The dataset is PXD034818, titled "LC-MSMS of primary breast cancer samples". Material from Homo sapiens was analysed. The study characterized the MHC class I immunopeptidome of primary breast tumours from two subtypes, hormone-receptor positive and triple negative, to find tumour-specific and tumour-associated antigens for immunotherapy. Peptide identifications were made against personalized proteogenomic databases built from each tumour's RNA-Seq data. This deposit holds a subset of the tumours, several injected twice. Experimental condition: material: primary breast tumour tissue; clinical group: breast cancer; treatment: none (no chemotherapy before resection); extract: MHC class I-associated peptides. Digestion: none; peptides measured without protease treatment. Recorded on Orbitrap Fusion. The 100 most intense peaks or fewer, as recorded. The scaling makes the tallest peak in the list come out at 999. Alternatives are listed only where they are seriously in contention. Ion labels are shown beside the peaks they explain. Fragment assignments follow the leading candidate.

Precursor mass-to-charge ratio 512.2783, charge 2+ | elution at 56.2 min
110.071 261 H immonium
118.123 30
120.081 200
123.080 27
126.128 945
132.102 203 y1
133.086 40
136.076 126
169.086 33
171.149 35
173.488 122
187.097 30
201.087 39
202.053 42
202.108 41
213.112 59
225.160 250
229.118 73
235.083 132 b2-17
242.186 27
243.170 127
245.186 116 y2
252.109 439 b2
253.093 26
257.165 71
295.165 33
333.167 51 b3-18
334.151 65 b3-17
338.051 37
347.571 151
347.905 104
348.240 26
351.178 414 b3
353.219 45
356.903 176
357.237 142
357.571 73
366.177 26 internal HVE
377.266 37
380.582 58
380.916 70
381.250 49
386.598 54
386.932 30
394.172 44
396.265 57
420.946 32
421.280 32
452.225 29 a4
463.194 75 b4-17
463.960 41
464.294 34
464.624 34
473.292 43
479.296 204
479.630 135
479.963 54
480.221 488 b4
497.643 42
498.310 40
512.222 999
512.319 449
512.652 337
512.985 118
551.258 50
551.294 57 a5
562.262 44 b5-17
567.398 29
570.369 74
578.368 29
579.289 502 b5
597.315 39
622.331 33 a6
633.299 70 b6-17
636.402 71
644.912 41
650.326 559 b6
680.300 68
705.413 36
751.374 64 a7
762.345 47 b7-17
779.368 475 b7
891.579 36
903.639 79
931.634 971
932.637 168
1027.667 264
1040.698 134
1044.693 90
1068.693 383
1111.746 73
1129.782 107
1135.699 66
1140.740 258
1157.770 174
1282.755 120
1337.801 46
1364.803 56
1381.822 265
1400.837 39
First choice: NHVEVAELL
Certainty: confident, 99%
Mods: none; Elemental formula: C45H74N12O15; Monoisotopic mass: 1022.5397 Da; Precursor mass error: +2.3 ppm; Matched intensity: 30%; Backbone bonds with an ion: 7 of 8; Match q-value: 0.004; Source protein: E3 ubiquitin-protein ligase MIB1 (MIB1, Q86YT6); Location: 643-651; Order taken from the database: N1-H2